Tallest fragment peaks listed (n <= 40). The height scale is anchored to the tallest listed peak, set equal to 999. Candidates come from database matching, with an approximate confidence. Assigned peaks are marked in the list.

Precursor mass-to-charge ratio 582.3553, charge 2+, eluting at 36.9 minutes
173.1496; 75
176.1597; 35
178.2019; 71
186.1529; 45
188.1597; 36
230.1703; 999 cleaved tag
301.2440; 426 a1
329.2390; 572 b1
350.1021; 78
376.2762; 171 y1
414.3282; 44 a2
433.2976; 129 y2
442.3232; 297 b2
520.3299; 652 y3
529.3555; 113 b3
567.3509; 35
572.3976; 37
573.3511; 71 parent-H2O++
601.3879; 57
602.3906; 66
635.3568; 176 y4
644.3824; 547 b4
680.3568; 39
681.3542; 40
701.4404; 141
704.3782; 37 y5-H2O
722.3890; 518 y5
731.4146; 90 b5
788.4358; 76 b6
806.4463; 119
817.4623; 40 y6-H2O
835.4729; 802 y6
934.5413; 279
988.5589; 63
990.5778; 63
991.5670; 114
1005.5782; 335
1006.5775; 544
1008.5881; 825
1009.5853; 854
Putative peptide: (tmt)-VLSDSGK(tmt)
Match probability: 0.99
PTMs: a TMT 6/10/11-plex tag on the N-terminus and a TMT 6/10/11-plex tag on K7; Explained intensity: 59%; Bond coverage: 6 of 6; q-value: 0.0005; Protein match: Alpha-mannosidase 2 (Man2a1, P27046); Taxon: Mus musculus

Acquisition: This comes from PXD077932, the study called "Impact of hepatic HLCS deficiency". Sampled organism(s): Mus musculus. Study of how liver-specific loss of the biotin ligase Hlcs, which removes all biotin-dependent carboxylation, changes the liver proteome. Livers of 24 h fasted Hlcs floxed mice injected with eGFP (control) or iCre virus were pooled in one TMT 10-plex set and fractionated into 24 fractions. Digestion protease: trypsin. Fragmentation: HCD; instrument: Orbitrap Fusion Lumos.